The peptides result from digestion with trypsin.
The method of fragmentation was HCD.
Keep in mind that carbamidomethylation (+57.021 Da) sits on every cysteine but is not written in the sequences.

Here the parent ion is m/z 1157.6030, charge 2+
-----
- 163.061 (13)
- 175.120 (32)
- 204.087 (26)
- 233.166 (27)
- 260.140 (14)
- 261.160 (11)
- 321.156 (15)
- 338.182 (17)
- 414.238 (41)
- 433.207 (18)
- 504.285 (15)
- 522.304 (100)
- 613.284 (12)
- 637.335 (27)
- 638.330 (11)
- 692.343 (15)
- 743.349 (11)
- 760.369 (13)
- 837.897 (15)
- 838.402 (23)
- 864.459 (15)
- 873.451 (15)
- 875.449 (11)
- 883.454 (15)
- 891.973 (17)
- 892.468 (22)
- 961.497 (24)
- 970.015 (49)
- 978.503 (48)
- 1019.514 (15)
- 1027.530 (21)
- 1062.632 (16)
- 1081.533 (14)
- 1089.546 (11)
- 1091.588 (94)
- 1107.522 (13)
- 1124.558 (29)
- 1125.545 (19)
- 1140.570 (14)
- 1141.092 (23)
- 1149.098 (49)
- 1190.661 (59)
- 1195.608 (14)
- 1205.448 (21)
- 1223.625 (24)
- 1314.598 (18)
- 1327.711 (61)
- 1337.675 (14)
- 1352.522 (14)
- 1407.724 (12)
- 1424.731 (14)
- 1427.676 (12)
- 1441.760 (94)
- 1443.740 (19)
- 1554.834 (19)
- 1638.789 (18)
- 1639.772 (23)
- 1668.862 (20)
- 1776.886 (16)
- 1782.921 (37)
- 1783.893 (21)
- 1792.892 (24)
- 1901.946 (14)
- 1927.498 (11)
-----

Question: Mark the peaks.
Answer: 175.120 -> y1; 338.182 -> y2; 522.304 -> y4; 637.335 -> y5; 864.459 -> y7; 978.503 -> y8; 1091.588 -> y9; 1190.661 -> y10; 1327.711 -> y11; 1441.760 -> y12; 1554.834 -> y13; 1668.862 -> y14; 1782.921 -> y15; 891.973 -> y15^2; 970.015 -> y17^2; 1027.530 -> y18^2; 261.160 -> b2; 433.207 -> b4; 760.369 -> b7; 873.451 -> b8; 1124.558 -> b10; 1223.625 -> b11; 1792.892 -> b16; 321.156 -> y2-NH3; 1424.731 -> y12-NH3; 883.454 -> y15-NH3^2; 961.497 -> y17-NH3^2; 743.349 -> b7-NH3; 1107.522 -> b10-NH3; 233.166 -> a2; 1149.098 -> prec-NH3^2; 892.468 -> y15^2+i

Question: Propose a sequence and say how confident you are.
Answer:
1. FIDGVNNINHVLNNIDAIYR: 0.99